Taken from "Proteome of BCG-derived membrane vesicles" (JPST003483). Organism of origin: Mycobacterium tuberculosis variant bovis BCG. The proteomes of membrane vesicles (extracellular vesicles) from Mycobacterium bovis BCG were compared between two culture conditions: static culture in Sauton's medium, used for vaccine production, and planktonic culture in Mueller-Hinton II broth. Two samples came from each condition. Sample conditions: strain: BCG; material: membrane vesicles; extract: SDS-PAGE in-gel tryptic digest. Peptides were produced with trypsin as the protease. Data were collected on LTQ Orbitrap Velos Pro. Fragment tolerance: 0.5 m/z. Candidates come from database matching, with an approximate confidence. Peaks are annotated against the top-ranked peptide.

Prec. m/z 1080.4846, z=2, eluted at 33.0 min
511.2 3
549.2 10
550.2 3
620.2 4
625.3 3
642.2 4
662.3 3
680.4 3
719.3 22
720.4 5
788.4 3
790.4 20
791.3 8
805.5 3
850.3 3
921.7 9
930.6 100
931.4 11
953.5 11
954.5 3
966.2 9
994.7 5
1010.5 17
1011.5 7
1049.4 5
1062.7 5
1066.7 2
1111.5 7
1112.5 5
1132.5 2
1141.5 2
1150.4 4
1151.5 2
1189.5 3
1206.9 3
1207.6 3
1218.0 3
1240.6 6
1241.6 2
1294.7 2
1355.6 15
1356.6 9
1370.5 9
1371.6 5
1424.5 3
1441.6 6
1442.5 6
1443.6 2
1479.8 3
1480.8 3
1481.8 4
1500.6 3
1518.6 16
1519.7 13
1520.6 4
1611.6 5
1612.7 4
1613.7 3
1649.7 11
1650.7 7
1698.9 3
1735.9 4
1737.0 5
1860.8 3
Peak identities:
mz,ion
549.2,y5
662.3,y6
719.3,y7
790.4,y8
953.5,y9
1010.5,y10
1111.5,y11
1240.6,y12
1355.6,y13
1518.6,y14
1649.7,y15
930.6,y17^2
966.2,y18^2
994.7,y19^2
511.2,b5
642.2,b6
805.5,b7
1049.4,b9
1150.4,b10
1207.6,b11
1370.5,b12
1441.6,b13
1611.6,b15
1698.9,b16
1500.6,y14-H2O
921.7,y17-H2O^2
1132.5,b10-H2O
1189.5,b11-H2O
550.2,y5 isotope
720.4,y7 isotope
791.3,y8 isotope
954.5,y9 isotope
1011.5,y10 isotope
1112.5,y11 isotope
1151.5,b10 isotope
1241.6,y12 isotope
1356.6,y13 isotope
1371.6,b12 isotope
1442.5,b13 isotope
1519.7,y14 isotope
1612.7,b15 isotope
1650.7,y15 isotope
Assignment: (+57.02)-DGAPLMYDETGYAGLSDTAR (confidence 0.65) or D(+57.02)GAPLMYDETGYAGLSDTAR (confidence 0.20)
Measured neutral mass: 2158.955 Da